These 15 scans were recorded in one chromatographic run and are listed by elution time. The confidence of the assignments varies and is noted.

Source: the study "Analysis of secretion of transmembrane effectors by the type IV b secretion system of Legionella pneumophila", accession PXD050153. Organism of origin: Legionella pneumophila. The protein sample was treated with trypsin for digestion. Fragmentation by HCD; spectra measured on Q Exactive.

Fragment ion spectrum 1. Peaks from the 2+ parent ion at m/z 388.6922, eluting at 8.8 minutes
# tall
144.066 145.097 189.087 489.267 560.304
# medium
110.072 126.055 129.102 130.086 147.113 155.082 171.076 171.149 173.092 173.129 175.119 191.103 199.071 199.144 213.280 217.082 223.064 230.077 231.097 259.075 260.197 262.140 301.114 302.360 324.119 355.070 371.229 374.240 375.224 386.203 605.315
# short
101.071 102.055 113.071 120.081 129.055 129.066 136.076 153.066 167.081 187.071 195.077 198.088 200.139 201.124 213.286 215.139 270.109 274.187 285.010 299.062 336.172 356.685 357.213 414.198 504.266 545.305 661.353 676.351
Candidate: DTADNLK
Certainty: firm
Annotated peaks: y1-H2O (129.10), y1-NH3 (130.09), y1 (147.11), a2 (189.09), b2-H2O (199.07), b2 (217.08), y2 (260.20), b3-H2O (270.11), int(ADN) (301.11), y3-NH3 (357.21), y3 (374.24), int(ADNL) (414.20), y4 (489.27), y5 (560.30), y6 (661.35)

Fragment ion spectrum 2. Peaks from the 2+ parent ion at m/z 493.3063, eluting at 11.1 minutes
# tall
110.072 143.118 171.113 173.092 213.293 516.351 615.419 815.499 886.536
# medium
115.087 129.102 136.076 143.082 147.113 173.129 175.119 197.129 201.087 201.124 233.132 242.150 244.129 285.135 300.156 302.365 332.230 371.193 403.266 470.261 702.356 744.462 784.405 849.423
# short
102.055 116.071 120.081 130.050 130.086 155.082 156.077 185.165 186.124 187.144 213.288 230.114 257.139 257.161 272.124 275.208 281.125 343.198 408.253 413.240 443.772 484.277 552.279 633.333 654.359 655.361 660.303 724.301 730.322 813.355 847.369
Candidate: VAAEVIAGKK
Certainty: firm
Annotated peaks: imm. E (102.06), int(AA-CO) (115.09), y1-H2O (129.10), y1-NH3 (130.09), int(AA) (143.08), a2 (143.12), y1 (147.11), b2 (171.11), int(AE-CO) (173.09), int(GK) (186.12), int(AE) (201.09), b3 (242.15), int(AGK) (257.16), int(AAE) (272.12), y2 (275.21), int(AEV) (300.16), y3 (332.23), a4 (343.20), b4 (371.19), y4 (403.27), y8++ (408.25), int(AEVI) (413.24), y9++ (443.77), b5 (470.26), y5 (516.35), y6 (615.42), y7 (744.46), y8 (815.50), y9 (886.54)

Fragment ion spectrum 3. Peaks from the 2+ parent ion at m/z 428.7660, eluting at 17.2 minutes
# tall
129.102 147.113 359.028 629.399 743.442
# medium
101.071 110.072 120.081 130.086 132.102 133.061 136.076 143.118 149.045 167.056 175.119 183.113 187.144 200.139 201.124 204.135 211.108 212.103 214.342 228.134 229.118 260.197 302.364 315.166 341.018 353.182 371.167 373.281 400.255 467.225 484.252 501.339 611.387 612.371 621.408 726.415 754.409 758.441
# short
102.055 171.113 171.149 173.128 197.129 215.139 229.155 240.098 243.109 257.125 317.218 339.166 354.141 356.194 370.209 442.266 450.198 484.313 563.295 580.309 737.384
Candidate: LNQAAVIK
Certainty: good
Annotated peaks: imm. Q (101.07), y1-H2O (129.10), y1-NH3 (130.09), y1 (147.11), a2 (200.14), b2-NH3 (211.11), b2 (228.13), y2 (260.20), b3-NH3 (339.17), b3 (356.19), int(QAAV) (370.21), y5-NH3 (484.31), y5 (501.34), b6-NH3 (580.31), y6-NH3 (612.37), y6 (629.40), y7-NH3 (726.42), y7 (743.44)

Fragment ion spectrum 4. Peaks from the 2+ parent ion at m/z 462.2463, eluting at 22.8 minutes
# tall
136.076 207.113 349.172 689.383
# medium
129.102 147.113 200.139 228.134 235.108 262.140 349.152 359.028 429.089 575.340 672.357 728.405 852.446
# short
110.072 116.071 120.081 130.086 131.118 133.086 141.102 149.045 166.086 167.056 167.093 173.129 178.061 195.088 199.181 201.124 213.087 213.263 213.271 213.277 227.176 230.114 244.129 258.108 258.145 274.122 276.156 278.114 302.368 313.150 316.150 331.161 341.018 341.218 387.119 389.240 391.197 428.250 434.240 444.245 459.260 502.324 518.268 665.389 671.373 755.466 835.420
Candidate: AYNILSDK
Certainty: good
Annotated peaks: y1-H2O (129.10), y1-NH3 (130.09), imm. Y (136.08), y1 (147.11), int(LS-CO) (173.13), int(IL-CO) (199.18), int(NI-CO) (200.14), int(LS) (201.12), a2 (207.11), int(IL) (227.18), int(NI) (228.13), b2 (235.11), y2-H2O (244.13), y2 (262.14), int(YN) (278.11), int(LSD) (316.15), y3-H2O (331.16), int(NIL) (341.22), b3 (349.15), y3 (349.17), int(YNI) (391.20), int(NILS) (428.25), y4-H2O (444.25), y5 (575.34), y6-H2O (671.37), y6-NH3 (672.36), y6 (689.38), y7-NH3 (835.42), y7 (852.45)

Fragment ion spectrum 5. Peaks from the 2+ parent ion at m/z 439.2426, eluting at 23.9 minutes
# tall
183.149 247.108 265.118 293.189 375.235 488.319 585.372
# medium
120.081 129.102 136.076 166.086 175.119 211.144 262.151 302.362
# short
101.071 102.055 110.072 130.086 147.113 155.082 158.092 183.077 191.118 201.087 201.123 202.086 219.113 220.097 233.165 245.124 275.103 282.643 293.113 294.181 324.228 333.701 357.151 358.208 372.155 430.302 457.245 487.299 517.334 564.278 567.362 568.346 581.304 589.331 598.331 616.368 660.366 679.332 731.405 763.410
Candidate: EYPILSR
Certainty: good
Annotated peaks: a1 (102.06), imm. Y (136.08), y1-NH3 (158.09), y1 (175.12), int(PI-CO) (183.15), int(LS) (201.12), int(PI) (211.14), y2-NH3 (245.12), y2 (262.15), a2 (265.12), b2-H2O (275.10), b2 (293.11), y5++ (293.19), int(PIL) (324.23), y3-NH3 (358.21), b3-H2O (372.16), y3 (375.24), y4 (488.32), y5-H2O (567.36), y5-NH3 (568.35), y5 (585.37), y6-NH3 (731.41)

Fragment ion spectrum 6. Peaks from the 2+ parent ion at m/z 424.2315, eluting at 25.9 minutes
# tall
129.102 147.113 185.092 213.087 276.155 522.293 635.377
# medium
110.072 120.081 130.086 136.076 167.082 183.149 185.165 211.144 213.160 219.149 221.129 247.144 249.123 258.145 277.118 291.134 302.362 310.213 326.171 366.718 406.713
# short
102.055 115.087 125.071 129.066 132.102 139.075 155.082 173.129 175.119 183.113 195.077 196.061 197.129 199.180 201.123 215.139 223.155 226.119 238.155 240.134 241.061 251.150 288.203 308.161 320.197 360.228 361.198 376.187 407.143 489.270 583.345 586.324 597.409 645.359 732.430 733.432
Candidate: DPLVFEK
Certainty: good
Annotated peaks: imm. E (102.06), imm. F (120.08), y1-H2O (129.10), y1-NH3 (130.09), y1 (147.11), int(PL-CO) (183.15), a2 (185.09), int(LV-CO) (185.17), b2-H2O (195.08), int(PL) (211.14), b2 (213.09), int(LV) (213.16), int(VF-CO) (219.15), int(VF) (247.14), int(FE-CO) (249.12), y2-H2O (258.15), y2 (276.16), int(FE) (277.12), b3-H2O (308.16), int(PLV) (310.21), b3 (326.17), int(LVF) (360.23), y6++ (366.72), int(VFE) (376.19), int(LVFE) (489.27), y4 (522.29), int(PLVFE) (586.32), y5 (635.38), y6 (732.43)

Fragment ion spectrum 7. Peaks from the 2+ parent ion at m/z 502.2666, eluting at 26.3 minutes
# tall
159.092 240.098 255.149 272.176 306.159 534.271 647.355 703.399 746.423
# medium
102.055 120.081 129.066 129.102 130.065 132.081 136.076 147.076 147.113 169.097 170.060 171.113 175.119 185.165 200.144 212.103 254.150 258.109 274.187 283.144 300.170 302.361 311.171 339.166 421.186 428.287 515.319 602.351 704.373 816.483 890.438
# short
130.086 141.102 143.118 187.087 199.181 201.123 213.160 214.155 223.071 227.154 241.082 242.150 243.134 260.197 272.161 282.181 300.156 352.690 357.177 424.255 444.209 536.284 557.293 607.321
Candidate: LGEPAFDVR
Certainty: good
Annotated peaks: imm. E (102.06), imm. F (120.08), a2 (143.12), b2 (171.11), y1 (175.12), a3 (272.16), y2 (274.19), b3 (300.16), y6++ (352.69), y4 (536.28), y5 (607.32), y6 (704.37), y8 (890.44)
Likely also present: EQVIIDMR (2+, m/z 502.27): b2 (258.11), y2 (306.16), b3 (357.18), y3 (421.19), y4 (534.27), y5 (647.36), y6 (746.42)

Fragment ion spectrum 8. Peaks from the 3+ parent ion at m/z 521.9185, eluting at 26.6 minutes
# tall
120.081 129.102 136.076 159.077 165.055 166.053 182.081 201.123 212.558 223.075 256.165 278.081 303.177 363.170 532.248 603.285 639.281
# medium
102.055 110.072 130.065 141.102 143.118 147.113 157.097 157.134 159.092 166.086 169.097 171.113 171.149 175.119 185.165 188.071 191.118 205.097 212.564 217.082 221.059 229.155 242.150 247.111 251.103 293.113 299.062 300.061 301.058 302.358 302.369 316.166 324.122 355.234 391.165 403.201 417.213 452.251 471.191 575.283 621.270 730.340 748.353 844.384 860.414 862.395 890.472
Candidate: QLLDYDNVANDQR
Certainty: firm
Annotated peaks: imm. Y (136.08), y1 (175.12), b2 (242.15), y2 (303.18), b3 (355.23), b4-H2O (452.25), y4 (532.25), y5 (603.29), b6-H2O (730.34), b6 (748.35), b7-H2O (844.38), b7 (862.40)

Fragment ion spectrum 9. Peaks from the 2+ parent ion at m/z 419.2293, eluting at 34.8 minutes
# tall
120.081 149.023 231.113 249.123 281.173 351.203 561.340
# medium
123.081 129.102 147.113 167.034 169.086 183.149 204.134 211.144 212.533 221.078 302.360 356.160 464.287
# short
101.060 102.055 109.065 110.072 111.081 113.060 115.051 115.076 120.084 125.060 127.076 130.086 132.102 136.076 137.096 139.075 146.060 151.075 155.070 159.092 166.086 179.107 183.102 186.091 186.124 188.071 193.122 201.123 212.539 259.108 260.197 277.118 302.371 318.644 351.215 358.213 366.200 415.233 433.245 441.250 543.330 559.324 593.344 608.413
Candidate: EFPIFGK
Certainty: good
Annotated peaks: a1 (102.06), imm. F (120.08), y1-H2O (129.10), y1-NH3 (130.09), y1 (147.11), int(PI-CO) (183.15), y2-H2O (186.12), y2 (204.13), int(PI) (211.14), a2 (249.12), b2-H2O (259.11), b2 (277.12), y5++ (281.17), y3 (351.20), b3-H2O (356.16), int(FPI) (358.21), int(PIFG) (415.23), y4 (464.29), y5 (561.34)

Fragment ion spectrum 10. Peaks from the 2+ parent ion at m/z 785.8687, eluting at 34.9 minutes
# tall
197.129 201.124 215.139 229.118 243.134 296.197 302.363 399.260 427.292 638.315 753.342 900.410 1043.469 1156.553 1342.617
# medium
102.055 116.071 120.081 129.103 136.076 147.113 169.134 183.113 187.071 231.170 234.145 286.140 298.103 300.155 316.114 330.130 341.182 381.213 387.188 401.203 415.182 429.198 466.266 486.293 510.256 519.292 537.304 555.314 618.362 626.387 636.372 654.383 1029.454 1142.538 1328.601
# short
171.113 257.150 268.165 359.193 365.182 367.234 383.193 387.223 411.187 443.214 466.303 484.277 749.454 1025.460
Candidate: unassigned

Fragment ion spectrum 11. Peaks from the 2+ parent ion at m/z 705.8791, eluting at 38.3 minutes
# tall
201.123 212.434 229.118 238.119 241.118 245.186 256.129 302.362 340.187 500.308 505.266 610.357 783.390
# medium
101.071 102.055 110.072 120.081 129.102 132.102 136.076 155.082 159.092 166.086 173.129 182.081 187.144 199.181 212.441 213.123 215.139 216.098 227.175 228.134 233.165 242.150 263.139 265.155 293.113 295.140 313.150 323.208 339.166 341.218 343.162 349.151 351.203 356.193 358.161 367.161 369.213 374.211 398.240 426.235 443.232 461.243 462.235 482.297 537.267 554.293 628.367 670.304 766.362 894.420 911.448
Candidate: unidentified

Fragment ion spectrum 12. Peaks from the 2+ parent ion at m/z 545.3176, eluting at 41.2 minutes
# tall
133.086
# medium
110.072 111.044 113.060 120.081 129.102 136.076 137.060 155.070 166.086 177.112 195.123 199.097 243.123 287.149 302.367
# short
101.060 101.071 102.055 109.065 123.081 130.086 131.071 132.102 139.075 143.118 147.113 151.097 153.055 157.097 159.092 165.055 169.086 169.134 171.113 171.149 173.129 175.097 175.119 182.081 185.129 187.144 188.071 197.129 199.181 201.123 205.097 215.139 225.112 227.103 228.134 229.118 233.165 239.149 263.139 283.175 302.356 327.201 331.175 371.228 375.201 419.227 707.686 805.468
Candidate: not identified

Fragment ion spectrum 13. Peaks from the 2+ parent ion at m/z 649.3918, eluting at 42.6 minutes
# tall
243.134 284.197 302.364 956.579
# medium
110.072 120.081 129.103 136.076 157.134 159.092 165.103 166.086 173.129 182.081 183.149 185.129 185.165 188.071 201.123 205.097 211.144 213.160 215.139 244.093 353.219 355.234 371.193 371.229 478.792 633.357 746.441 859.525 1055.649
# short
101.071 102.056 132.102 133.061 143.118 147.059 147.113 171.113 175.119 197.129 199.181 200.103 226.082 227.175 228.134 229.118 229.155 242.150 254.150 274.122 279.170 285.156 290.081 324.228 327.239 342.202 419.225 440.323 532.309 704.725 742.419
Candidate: LEVPLITLTGNK
Certainty: firm
Annotated peaks: imm. E (102.06), y1-H2O (129.10), y1 (147.11), a2 (215.14), b2 (243.13), int(PLI) (324.23), b3 (342.20), y4 (419.23), y9++ (478.79), y5 (532.31), y6 (633.36), y7 (746.44), y8 (859.53), y9 (956.58), y10 (1055.65)

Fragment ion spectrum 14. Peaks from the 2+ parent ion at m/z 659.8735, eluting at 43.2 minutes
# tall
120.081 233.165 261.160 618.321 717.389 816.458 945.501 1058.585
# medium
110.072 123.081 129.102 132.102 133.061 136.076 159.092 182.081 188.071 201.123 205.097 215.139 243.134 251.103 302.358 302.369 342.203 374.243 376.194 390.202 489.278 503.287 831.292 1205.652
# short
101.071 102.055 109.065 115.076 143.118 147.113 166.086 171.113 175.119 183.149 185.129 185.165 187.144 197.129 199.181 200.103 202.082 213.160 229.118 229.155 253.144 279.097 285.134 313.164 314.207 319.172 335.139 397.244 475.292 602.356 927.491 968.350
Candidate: IFLEVVELGGSR
Certainty: firm
Annotated peaks: imm. E (102.06), imm. F (120.08), int(LG-CO) (143.12), int(LG) (171.11), y1 (175.12), int(EV-CO) (201.12), int(GGS) (202.08), int(LE-CO) (215.14), int(EV) (229.12), a2 (233.17), int(LE) (243.13), b2 (261.16), y3 (319.17), int(LEV) (342.20), b3 (374.24), y4 (376.19), int(FLE) (390.20), a4 (475.29), y5 (489.28), b4 (503.29), b5 (602.36), y6 (618.32), y7 (717.39), y8 (816.46), y9-H2O (927.49), y9 (945.50), y10 (1058.59), y11 (1205.65)

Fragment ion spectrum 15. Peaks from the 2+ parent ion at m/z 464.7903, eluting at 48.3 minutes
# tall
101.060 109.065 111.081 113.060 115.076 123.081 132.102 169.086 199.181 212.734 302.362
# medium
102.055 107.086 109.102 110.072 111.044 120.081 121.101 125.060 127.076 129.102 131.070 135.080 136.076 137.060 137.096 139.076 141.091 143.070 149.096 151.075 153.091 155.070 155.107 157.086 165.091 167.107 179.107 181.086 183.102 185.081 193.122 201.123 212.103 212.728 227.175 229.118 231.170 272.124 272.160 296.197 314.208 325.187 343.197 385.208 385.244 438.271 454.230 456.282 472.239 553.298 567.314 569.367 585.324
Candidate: IISLAAEVL
Certainty: fair
Annotated peaks: imm. E (102.06), y1 (132.10), a2 (199.18), b2 (227.18), y2 (231.17), b3-H2O (296.20), b3 (314.21), b6 (569.37)